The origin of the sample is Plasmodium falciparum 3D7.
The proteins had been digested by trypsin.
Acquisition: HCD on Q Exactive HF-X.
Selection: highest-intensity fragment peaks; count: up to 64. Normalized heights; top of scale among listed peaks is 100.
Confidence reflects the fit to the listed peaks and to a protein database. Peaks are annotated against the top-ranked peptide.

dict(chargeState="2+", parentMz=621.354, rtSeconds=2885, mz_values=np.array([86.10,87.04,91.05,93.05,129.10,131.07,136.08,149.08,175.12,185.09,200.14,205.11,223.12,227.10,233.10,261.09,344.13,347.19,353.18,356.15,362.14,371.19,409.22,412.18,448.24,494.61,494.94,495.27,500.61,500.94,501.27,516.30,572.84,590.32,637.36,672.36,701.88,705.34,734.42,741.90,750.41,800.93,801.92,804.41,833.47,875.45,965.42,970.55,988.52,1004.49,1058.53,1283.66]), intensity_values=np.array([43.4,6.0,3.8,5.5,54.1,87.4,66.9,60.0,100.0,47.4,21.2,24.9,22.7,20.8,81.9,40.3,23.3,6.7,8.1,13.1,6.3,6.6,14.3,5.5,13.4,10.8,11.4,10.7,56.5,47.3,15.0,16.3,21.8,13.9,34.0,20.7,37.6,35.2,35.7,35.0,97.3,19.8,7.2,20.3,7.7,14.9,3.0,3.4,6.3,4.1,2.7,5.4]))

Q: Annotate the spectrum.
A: 175.12 is y1 +R | 637.36 is y5 | 734.42 is y6 +P | 970.55 is y8 +HV | 409.22 is b4 | 86.10 is L/I immonium | 136.08 is Y immonium

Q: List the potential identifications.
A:
* ASLHVPSVLYR	98%